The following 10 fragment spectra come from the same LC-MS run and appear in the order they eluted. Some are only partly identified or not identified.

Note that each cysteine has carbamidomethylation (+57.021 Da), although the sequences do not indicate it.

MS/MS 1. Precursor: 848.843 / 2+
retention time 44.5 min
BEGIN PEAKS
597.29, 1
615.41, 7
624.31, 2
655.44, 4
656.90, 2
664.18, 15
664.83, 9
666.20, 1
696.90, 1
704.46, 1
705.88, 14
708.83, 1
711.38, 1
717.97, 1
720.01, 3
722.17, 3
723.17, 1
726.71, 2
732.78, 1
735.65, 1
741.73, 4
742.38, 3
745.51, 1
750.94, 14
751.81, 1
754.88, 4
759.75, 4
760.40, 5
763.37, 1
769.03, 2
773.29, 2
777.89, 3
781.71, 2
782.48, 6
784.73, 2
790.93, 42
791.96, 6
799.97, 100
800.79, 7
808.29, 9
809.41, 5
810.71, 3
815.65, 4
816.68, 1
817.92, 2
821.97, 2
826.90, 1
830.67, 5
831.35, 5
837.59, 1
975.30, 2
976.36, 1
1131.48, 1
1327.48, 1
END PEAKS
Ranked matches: {"TST[Phospho]PVRS[Phospho]PGGSTMMK": 0.85, "TST[Phospho]PVRSPGGS[Phospho]TMMK": 0.05}
Marked peaks under the best match: y12-H3PO4²⁺ (615.41) | b6-H3PO4 (624.31) | y12²⁺ (664.18) | y13-H3PO4²⁺ (705.88) | b6 (722.17) | b6+i (723.17) | y13²⁺ (754.88) | prec-H3PO4²⁺ (799.97) | y8 (808.29) | y8+i (809.41) | y9 (975.30) | y9+i (976.36)

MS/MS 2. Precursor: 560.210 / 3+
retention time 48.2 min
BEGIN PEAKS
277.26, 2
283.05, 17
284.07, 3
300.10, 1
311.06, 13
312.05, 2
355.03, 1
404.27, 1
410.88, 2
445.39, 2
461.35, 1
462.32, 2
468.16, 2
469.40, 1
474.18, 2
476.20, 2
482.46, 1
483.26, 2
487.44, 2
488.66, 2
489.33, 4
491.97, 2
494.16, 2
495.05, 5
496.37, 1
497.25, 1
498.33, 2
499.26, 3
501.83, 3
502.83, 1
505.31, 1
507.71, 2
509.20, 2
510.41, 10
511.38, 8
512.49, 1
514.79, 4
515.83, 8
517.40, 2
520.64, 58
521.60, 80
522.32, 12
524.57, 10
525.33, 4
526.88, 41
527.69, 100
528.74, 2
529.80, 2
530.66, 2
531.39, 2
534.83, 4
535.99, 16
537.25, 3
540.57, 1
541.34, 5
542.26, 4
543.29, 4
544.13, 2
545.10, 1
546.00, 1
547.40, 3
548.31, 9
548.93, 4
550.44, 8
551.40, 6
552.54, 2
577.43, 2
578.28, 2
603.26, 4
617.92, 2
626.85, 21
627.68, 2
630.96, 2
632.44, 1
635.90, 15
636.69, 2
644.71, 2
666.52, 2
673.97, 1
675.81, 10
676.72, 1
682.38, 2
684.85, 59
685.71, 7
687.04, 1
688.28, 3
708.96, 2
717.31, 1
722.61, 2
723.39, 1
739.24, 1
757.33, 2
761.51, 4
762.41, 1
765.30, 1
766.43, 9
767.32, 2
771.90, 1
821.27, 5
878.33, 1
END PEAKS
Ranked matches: {"FYYSSGS[Phospho]SS[Phospho]PTHAK": 0.30, "FYYSS[Phospho]GSSS[Phospho]PTHAK": 0.25, "FYYS[Phospho]SGSSS[Phospho]PTHAK": 0.15, "FYYSSGS[Phospho]S[Phospho]SPTHAK": 0.05, "something else": 0.25}
Marked peaks under the best match: a2 (283.05) | b2 (311.06) | b3 (474.18) | b9-H3PO4²⁺ (514.79) | prec-H3PO4³⁺ (527.69) | y12-H3PO4²⁺ (635.90) | y12-H2O²⁺ (675.81) | b12-H3PO4²⁺ (682.38) | y12²⁺ (684.85) | y13²⁺ (766.43)

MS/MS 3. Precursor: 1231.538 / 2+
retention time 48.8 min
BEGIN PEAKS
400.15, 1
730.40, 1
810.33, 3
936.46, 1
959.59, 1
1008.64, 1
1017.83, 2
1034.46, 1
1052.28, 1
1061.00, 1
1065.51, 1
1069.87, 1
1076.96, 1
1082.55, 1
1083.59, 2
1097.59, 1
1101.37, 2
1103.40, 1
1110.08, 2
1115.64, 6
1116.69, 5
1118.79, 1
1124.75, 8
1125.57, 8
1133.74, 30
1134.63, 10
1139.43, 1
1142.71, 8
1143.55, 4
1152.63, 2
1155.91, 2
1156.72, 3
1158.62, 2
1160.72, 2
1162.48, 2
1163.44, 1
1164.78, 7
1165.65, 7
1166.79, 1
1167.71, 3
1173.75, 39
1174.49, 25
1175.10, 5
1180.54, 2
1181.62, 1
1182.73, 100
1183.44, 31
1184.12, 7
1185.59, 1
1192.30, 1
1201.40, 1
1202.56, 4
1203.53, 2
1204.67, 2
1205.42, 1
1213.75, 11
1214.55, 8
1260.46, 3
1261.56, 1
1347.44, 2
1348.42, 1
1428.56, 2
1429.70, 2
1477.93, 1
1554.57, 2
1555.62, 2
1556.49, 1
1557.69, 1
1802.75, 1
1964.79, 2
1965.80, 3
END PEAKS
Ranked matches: {"DKTESVTSGPLSPEGS[Phospho]PSKS[Phospho]PSK": 0.75, "DKTESVTSGPLSPEGS[Phospho]PSKSPS[Phospho]K": 0.15}
Marked peaks under the best match: y4-H3PO4 (400.15) | y7 (810.33) | y9-H3PO4 (936.46) | y10-H3PO4 (1065.51) | b11 (1115.64) | b11+i (1116.69) | y22-H3PO4²⁺ (1124.75) | y11-H3PO4 (1162.48) | y22²⁺ (1173.75) | prec-H3PO4²⁺ (1182.73) | b12 (1202.56) | b12+i (1203.53) | y11 (1260.46) | y11+i (1261.56) | b16-H3PO4 (1554.57) | b16-H3PO4+i (1555.62)

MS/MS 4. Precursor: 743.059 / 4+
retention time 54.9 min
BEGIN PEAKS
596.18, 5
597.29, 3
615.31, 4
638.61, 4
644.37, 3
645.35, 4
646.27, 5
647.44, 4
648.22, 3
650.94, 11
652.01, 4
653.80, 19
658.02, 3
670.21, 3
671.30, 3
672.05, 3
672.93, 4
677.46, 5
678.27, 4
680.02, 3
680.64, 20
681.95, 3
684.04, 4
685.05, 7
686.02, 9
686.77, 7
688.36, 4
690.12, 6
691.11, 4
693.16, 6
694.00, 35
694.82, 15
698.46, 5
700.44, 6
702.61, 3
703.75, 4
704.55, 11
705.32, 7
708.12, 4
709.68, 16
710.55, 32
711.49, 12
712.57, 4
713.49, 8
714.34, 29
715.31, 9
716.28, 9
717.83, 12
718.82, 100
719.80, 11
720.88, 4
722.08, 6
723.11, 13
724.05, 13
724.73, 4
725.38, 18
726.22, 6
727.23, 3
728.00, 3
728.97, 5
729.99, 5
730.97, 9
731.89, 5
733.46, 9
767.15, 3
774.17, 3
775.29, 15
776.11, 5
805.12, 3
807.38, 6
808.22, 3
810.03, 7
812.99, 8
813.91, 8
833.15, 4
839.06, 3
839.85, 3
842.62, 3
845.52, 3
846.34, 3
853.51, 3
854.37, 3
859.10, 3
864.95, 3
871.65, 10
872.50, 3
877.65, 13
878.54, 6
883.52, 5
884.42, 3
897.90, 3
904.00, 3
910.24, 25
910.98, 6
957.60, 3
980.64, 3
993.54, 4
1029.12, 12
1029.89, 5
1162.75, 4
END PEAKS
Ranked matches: {"LQDS[Phospho]SDPDTGSEEEVSSRLS[Phospho]PPHSPR": 0.30, "LQDSS[Phospho]DPDTGSEEEVSSRLS[Phospho]PPHSPR": 0.15, "LQDS[Phospho]SDPDTGSEEEVSSRLSPPHS[Phospho]PR": 0.15, "LQDSS[Phospho]DPDTGSEEEVSSRLSPPHS[Phospho]PR": 0.05, "something else": 0.35}
Marked peaks under the best match: y11²⁺ (650.94) | y19-H2O³⁺ (710.55) | prec-H3PO4⁴⁺ (718.82) | b7-H3PO4 (725.38) | y24³⁺ or a8 (910.24)

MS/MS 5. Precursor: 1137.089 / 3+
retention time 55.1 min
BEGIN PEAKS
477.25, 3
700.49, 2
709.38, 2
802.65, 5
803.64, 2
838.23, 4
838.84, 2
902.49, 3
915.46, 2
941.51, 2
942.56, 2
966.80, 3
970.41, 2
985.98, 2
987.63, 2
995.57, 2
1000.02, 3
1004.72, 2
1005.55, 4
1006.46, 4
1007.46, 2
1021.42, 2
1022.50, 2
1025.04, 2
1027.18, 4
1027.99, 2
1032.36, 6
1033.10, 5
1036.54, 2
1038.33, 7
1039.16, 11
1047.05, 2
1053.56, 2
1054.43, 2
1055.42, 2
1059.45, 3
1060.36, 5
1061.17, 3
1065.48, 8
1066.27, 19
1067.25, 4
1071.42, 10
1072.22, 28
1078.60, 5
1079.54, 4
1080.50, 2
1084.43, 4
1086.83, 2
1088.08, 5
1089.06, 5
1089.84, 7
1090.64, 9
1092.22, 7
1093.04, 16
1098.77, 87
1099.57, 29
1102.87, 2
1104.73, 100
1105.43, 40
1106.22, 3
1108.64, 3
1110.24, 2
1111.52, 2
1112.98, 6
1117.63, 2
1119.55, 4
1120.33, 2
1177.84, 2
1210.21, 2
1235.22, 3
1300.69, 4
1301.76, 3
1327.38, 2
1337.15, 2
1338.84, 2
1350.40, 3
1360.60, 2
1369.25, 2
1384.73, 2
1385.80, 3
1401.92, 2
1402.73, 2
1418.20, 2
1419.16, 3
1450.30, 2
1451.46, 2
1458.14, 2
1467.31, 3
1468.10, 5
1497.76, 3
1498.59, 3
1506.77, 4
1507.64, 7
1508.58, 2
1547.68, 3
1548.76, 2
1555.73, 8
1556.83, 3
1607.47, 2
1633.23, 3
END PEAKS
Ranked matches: {"TPTPLMANDS[Phospho]TETS[Phospho]EAGEEEEDHEGDSENK": 0.50, "TPTPLMANDS[Phospho]TET[Phospho]SEAGEEEEDHEGDSENK": 0.10, "TPTPLMANDST[Phospho]ETS[Phospho]EAGEEEEDHEGDSENK": 0.10, "TPTPLMANDSTET[Phospho]S[Phospho]EAGEEEEDHEGDSENK": 0.05, "something else": 0.25}
Marked peaks under the best match: y4 (477.25) | y16²⁺ (902.49) | y8 (915.46) | b9 (941.51) | y17²⁺ (985.98) | y28-H2O³⁺ or y28-NH3³⁺ (1065.48) | y28³⁺ (1071.42) | b10-H2O (1090.64) | prec-H3PO4³⁺ (1104.73) | b10 (1108.64) | b11-H3PO4 (1111.52) | y23-H3PO4²⁺ (1300.69) | b26-H3PO4²⁺ (1418.20) | y27²⁺ (1555.73)

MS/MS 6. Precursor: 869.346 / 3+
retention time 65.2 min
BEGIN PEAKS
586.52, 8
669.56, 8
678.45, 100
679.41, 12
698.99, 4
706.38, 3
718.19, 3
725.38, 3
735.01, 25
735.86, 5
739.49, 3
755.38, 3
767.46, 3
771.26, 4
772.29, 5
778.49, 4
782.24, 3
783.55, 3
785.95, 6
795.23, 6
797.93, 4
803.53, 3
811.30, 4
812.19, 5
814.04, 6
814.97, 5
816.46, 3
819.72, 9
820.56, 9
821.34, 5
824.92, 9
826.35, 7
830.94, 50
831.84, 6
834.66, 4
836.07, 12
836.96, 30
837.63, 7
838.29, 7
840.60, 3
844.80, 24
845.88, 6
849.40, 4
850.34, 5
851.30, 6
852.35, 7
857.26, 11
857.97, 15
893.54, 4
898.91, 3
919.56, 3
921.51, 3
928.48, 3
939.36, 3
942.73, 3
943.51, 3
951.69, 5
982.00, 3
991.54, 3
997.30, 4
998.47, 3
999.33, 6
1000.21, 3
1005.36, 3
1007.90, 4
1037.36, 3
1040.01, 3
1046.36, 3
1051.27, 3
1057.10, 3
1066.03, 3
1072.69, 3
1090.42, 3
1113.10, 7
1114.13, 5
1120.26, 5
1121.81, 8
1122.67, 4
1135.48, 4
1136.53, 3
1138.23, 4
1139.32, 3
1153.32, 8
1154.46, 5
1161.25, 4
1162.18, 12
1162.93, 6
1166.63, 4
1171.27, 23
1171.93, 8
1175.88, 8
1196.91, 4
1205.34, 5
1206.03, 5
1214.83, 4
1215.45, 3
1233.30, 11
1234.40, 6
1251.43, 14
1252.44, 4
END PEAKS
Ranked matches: {"TLS[Phospho]QSS[Phospho]ESGTLPSGPPGHTMEVSC": 0.30, "TLS[Phospho]QS[Phospho]SESGTLPSGPPGHTMEVSC": 0.20, "T[Phospho]LSQSS[Phospho]ESGTLPSGPPGHTMEVSC": 0.15, "T[Phospho]LSQS[Phospho]SESGTLPSGPPGHTMEVSC": 0.10, "something else": 0.25}
Marked peaks under the best match: b13-H3PO4²⁺ or y13-H2O²⁺ (669.56) | y13²⁺ (678.45) | y14²⁺ (735.01) | prec-H3PO4³⁺ (836.96) | y17²⁺ (857.26) | b9-H3PO4 (939.36) | b9 (1037.36) | b21²⁺ or b22-H3PO4²⁺ (1121.81) | b22-H2O²⁺ (1162.18) | b22²⁺ or y11 (1171.27) | b11-H2O (1233.30) | b11 (1251.43) | b11+i (1252.44)

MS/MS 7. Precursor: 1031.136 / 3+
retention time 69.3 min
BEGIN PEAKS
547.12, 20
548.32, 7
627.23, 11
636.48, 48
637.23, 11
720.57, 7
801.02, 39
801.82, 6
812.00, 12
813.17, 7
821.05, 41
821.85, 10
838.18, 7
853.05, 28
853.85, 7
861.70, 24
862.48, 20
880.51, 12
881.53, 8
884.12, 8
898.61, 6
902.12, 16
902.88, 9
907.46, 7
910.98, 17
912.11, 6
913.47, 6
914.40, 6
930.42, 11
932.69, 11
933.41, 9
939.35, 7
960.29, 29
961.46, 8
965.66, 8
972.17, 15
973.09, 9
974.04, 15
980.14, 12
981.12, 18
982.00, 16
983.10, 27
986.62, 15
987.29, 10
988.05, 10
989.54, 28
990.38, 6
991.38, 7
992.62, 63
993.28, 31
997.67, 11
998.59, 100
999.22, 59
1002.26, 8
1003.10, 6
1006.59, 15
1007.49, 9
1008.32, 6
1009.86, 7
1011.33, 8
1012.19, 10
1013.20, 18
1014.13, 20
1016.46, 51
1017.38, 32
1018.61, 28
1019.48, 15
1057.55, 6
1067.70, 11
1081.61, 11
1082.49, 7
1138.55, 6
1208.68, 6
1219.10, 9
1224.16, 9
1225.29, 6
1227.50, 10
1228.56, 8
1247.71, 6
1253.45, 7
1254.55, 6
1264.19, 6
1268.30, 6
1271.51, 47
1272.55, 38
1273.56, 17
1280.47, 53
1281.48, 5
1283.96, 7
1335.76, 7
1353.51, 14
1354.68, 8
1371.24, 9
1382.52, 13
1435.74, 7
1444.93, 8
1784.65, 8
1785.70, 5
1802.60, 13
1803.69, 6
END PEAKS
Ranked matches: {"EESLAREDSPLGS[Phospho]PGSQPGTPDEQPVFGK": 0.80, "EESLAREDS[Phospho]PLGSPGSQPGTPDEQPVFGK": 0.15}
Marked peaks under the best match: y5 (547.12) | y12²⁺ (636.48) | y16-H2O²⁺ (812.00) | y16²⁺ (821.05) | b17-H3PO4²⁺ (861.70) | y18-H3PO4²⁺ (884.12) | b17²⁺ (910.98) | b8 (930.42) | y18²⁺ (932.69) | b19²⁺ (988.05) | y19²⁺ or b20-H3PO4²⁺ (989.54) | prec-H3PO4³⁺ (998.59) | y9 (1016.46) | y21²⁺ (1081.61) | b24-H3PO4²⁺ (1224.16) | b11 (1227.50) | b11+i (1228.56) | y12-H2O (1253.45) | y25-H3PO4²⁺ (1268.30) | y12 (1271.51) | y12+i (1272.55) | b13-H3PO4 (1353.51) | b13-H3PO4+i (1354.68) | b26²⁺ (1371.24) | y13-NH3 (1382.52) | b17-H2O (1802.60)

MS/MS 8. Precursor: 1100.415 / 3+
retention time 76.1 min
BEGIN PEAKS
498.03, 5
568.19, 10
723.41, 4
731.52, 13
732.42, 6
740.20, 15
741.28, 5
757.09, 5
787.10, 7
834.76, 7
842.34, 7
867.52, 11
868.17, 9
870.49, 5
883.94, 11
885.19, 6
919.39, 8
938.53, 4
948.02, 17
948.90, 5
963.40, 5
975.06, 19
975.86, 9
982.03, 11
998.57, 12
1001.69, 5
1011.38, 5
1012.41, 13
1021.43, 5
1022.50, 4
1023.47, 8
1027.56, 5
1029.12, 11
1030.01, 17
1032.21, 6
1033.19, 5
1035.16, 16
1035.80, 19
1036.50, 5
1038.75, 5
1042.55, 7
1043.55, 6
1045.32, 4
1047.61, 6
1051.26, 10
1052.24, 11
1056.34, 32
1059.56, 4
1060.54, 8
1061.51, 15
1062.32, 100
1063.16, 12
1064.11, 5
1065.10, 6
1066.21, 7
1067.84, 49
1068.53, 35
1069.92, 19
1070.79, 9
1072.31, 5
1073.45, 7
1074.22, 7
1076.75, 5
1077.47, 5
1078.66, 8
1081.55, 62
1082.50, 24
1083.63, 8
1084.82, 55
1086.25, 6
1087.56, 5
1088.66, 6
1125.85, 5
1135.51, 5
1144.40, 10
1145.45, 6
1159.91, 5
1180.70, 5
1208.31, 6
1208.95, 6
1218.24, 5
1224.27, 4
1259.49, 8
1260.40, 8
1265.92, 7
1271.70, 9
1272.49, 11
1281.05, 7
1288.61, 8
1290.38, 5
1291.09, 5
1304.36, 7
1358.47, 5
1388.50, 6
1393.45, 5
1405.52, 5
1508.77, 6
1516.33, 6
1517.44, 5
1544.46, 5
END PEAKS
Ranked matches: {"QGVDDIEKFEDEGAGFEES[Phospho]S[Phospho]ETGDYEEK": 0.60, "QGVDDIEKFEDEGAGFEES[Phospho]SET[Phospho]GDYEEK": 0.25, "QGVDDIEKFEDEGAGFEESS[Phospho]ET[Phospho]GDYEEK": 0.15}
Marked peaks under the best match: y4 (568.19) | y6 (740.20) | y6+i (741.28) | b8-H2O (867.52) | y15-H3PO4²⁺ (870.49) | y14²⁺ (883.94) | y15²⁺ (919.39) | y16²⁺ (948.02) | y17-H3PO4²⁺ (963.40) | b18²⁺ (998.57) | y17²⁺ (1012.41) | prec-H3PO4³⁺ (1067.84) | y18²⁺ (1069.92) | b19²⁺ (1081.55) | b10-NH3 (1144.40) | b10-NH3+i (1145.45) | b11-NH3 (1259.49) | b11-NH3+i (1260.40) | b22-H2O²⁺ or y21²⁺ (1271.70) | y10 (1304.36) | b12 (1405.52) | y12-H2O (1544.46)

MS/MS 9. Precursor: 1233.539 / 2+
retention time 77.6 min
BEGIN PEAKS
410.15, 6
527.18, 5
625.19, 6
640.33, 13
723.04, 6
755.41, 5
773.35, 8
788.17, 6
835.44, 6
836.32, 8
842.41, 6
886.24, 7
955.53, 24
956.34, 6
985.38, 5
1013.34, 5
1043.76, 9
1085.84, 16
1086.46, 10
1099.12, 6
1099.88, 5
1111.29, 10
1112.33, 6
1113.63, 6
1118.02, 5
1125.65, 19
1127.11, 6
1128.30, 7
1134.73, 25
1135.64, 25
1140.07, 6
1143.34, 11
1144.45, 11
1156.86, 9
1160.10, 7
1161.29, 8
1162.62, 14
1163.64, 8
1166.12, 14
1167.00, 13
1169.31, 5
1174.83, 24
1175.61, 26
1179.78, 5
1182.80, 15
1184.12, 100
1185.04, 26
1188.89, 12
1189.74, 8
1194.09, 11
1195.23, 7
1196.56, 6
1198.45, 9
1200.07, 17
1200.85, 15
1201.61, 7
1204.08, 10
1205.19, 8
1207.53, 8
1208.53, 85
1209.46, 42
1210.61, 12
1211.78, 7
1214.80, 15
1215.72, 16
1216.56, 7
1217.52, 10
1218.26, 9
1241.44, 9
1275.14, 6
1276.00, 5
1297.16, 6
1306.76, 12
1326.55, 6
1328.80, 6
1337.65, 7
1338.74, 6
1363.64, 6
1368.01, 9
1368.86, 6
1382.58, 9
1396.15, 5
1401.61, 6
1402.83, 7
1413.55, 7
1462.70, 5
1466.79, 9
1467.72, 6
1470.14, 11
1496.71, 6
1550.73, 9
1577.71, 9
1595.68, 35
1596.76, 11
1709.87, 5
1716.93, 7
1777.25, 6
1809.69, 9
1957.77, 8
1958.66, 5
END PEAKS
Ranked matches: {"QS[Phospho]PS[Phospho]PTLEEEPGVLSDPALPDK": 0.45, "QS[Phospho]PSPT[Phospho]LEEEPGVLSDPALPDK": 0.25, "QSPS[Phospho]PT[Phospho]LEEEPGVLSDPALPDK": 0.25}
Marked peaks under the best match: y6 (640.33) | y7 (755.41) | b7-H3PO4 (773.35) | y8 (842.41) | y9 (955.53) | y9+i (956.34) | y20²⁺ (1085.84) | b9-H2O (1111.29) | prec-H3PO4²⁺ (1184.12) | y12 (1208.53) | y12+i (1209.46) | b10-NH3 (1241.44) | y13 (1337.65) | y13+i (1338.74) | b13-H3PO4 (1413.55) | y14 (1466.79) | y14+i (1467.72) | y15-H2O (1577.71) | y15 (1595.68) | y15+i (1596.76) | y17 or b16-NH3 (1809.69)

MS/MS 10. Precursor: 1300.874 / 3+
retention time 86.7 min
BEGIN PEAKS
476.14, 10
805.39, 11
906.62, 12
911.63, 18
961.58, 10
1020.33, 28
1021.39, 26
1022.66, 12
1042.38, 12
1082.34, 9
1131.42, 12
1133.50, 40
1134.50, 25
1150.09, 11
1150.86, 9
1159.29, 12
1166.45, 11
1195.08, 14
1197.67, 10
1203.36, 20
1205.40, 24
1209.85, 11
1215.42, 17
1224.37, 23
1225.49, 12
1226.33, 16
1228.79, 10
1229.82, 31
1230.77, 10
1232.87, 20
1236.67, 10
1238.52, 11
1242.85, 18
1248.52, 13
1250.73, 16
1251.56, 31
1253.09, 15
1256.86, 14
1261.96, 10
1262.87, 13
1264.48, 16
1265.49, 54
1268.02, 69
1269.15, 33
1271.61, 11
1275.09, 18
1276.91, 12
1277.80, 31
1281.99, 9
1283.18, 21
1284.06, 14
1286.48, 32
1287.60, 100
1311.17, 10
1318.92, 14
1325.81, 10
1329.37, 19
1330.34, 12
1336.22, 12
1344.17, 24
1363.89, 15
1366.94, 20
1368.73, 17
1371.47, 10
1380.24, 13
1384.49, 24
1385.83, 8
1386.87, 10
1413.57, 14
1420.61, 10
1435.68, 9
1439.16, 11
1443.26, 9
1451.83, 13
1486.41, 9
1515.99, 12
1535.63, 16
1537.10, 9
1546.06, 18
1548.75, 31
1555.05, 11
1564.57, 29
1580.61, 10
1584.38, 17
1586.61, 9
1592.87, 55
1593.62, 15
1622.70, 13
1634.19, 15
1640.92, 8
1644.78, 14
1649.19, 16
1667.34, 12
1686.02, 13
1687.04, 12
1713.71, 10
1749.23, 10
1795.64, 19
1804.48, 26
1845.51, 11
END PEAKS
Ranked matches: {"S[Phospho]M[Oxidation]SEDAGPQESNPSADDFTSESTSDVLNTSLETVTR": 0.50, "SM[Oxidation]S[Phospho]EDAGPQESNPSADDFTSESTSDVLNTSLETVTR": 0.45}
Marked peaks under the best match: y4 (476.14) | y7 (805.39) | y8 (906.62) | y9 (1020.33) | y10 (1133.50) | y21²⁺ (1159.29) | b11 (1215.42) | prec-H3PO4³⁺ (1268.02) | b24²⁺ (1277.80) | y24²⁺ (1286.48) | b12 (1329.37) | b12+i (1330.34) | b26²⁺ (1384.49) | y27²⁺ (1451.83) | b15-H3PO4 (1486.41) | y28²⁺ (1515.99) | y14 (1535.63) | b29²⁺ (1548.75) | y30²⁺ (1592.87) | y15 (1622.70) | y32²⁺ (1686.02)

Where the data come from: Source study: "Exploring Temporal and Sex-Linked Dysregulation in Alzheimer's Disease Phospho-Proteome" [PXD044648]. The sample was sourced from Mus musculus. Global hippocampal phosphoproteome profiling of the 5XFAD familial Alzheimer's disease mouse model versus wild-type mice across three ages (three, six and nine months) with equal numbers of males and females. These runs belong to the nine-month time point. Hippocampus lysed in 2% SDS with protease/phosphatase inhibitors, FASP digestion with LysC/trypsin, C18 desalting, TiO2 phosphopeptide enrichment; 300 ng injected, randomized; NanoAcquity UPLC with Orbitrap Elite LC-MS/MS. Protease for the digest: trypsin. Mass spectrometer: LTQ Orbitrap Elite. Fragmentation method: CID. The fragment scans are low resolution (about ±0.5 m/z).